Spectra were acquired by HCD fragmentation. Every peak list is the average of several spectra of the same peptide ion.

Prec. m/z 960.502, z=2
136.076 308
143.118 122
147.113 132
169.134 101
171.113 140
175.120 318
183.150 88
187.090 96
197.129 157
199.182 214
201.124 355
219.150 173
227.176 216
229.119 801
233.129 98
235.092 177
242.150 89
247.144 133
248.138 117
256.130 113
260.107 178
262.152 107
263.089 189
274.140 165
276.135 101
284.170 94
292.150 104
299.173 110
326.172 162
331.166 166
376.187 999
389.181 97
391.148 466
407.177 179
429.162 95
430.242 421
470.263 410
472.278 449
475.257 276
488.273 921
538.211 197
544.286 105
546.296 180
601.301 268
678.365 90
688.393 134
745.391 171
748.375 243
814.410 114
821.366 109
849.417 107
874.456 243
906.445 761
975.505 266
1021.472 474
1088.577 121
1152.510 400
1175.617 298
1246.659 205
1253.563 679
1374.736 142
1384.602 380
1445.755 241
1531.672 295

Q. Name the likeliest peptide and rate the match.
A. DLFVAQASLTGESLPVE[Oxidation]K (99%)

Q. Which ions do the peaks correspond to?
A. 147.113: y1, 201.124: a2, 229.119: b2, 274.140: y2-H2O, 292.150: y2, 299.173: internal VAQ, 376.187: b3, 470.263: y4-H2O, 475.257: b4, 488.273: y4, 546.296: b5, 688.393: y6, 745.391: b7, 814.410: b8-H2O, 874.456: y8, 975.505: y9, 1088.577: y10, 1175.617: y11, 1246.659: y12, 1374.736: y13, 1445.755: y14

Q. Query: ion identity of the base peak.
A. The peak at m/z 376.187 is assigned to b3, which represents the first 3 residues (DLF), charge 1+.

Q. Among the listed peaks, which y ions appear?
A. y1, y2, y4, y6, y8, y9, y10, y11, y12, y13 and y14.

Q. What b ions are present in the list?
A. b2, b3, b4, b5 and b7.